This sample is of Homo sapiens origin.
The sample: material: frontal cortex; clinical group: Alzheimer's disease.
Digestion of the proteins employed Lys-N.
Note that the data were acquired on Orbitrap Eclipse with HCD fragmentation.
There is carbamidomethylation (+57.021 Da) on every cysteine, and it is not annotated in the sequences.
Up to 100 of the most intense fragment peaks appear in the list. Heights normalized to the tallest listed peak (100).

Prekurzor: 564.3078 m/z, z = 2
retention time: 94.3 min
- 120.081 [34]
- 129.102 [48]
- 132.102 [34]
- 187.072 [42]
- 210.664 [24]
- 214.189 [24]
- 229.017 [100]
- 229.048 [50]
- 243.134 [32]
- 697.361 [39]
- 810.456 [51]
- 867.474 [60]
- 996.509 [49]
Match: KGPDWILGEI
Match confidence: probable, 90%
Other possibilities: none
Modifications: none | Explained intensity: 52% | Backbone bonds with an ion: 4 of 9 | Species: Homo sapiens | Neutral mass: 1126.601 Da | Order not fixed by the main ion series: K1-I6
Labelled peaks:
  132.102 y1
  187.072 int GE
  243.134 y2-H2O
  697.361 b6
  810.456 b7
  867.474 b8
  996.509 b9